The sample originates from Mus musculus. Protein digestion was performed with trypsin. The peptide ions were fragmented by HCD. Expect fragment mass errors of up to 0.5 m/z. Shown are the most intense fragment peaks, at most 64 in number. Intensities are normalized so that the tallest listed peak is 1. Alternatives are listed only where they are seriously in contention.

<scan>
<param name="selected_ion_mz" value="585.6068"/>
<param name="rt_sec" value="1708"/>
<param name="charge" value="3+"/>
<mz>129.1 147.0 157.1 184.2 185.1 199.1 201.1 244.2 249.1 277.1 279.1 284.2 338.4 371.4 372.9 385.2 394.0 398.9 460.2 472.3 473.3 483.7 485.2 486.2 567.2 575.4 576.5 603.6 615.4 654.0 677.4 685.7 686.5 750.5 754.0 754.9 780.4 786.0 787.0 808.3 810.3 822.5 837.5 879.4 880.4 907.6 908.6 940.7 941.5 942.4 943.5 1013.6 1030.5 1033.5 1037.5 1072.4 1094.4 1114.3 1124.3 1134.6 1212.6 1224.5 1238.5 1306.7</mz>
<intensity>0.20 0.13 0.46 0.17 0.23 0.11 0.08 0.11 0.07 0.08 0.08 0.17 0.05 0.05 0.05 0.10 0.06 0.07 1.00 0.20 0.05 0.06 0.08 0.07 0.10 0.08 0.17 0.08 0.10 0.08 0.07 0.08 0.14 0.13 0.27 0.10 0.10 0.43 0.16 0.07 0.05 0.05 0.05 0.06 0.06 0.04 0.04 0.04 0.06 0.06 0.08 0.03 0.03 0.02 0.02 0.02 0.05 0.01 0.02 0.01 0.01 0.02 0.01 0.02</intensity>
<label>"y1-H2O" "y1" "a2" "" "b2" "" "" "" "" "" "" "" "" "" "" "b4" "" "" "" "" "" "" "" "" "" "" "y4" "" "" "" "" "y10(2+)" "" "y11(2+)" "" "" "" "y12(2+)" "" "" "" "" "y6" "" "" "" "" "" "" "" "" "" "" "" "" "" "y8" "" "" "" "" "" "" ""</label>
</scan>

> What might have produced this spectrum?
ALAEFEEKM[Oxidation]NENWK (0.99)

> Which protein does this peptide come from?
Protein FAM133B (Fam133b, Q9CVI2), residues 57 to 70.

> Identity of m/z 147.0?
At m/z 147.0 the ion is y1, which denotes the last residue (K), charge 1+.

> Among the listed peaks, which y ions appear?
y1, y4, y6, y8, y10, y11 and y12.

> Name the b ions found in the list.
b2 and b4.